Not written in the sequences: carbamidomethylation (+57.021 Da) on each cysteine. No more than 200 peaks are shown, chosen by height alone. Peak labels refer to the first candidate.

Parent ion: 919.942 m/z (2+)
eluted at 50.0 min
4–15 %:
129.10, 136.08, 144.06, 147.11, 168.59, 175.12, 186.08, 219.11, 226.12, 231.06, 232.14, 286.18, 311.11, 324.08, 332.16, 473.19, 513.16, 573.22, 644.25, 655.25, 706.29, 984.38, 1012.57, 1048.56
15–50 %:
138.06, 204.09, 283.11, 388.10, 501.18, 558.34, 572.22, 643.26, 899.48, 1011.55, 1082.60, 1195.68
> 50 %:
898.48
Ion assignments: y1 at 175.12 | y5 at 558.34 | y8 at 898.48 | y9 at 1011.55 | y10 at 1082.60 | y11 at 1195.68 | b2 at 311.11 | b4 at 513.16 | a2 at 283.11 | internal-PQ at 226.12 | internal-SML at 332.16 | immonium Y at 136.08 | y8+i at 899.48
Sequence: M[Oxidation]YDSMLALPQDLQAAR
How sure: 98%
Molecular formula: C78H127N21O26S2 | Explained intensity: 51% | Cleavages seen: 8 of 15 | Source protein: Claudin-4 (Cldn4, O35054) | Position in protein: 66-81 | Precursor neutral mass: 1837.869 Da

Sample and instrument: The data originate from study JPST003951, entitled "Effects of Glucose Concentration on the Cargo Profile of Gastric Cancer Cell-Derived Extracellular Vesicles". The sample comes from Mus musculus. Sample conditions: strain: GAN-KP gastric cancer cells; material: extracellular vesicles from conditioned medium. Proteins were subjected to digestion with trypsin. Spectra were acquired on Q Exactive.